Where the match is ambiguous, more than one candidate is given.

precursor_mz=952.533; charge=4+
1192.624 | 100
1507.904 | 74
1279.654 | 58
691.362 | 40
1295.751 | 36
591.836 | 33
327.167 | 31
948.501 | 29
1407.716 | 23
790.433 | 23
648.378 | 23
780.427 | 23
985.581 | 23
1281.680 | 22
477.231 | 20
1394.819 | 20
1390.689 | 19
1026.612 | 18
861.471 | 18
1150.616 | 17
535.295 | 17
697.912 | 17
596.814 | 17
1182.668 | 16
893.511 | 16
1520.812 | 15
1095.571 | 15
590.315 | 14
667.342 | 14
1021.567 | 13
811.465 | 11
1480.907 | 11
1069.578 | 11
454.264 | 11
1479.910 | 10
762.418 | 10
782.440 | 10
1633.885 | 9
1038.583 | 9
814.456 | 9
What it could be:
1. VLPNFVSRLPSALLPQTPGSVLLQSPFSAVTLDQSK 0.90
Modifications: none | Monoisotopic mass: 3806.0982 Da | Bond coverage: 15 of 35 | Neutral mass: 3806.103 Da
Peak identities: 327.167 = int(PQT); 454.264 = int(PGSVL); 477.231 = y4+; 590.315 = y5+; 596.814 = y11++; 691.362 = y6+; 697.912 = b13++; 790.433 = y7+; 861.471 = y8+; 948.501 = y9+; 1026.612 = b9+; 1095.571 = y10+; 1150.616 = y22++; 1192.624 = y11+; 1279.654 = y12+; 1390.689 = y13-NH3+; 1394.819 = b13+; 1407.716 = y13+; 1479.910 = a14+; 1480.907 = a14+ isotope; 1507.904 = b14+; 1520.812 = y14+; 1633.885 = y15+

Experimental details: The specimen is from Mus musculus. Nuclear extracts from 50 million cells, sonication and Benzonase digestion, overnight GFP-trap magnetic agarose immunoprecipitation, five washes. Sample conditions: material: nuclear extract; extract: GFP-trap immunoprecipitate. Proteins were cut into peptides with trypsin. Acquired on Q Exactive HF-X with HCD.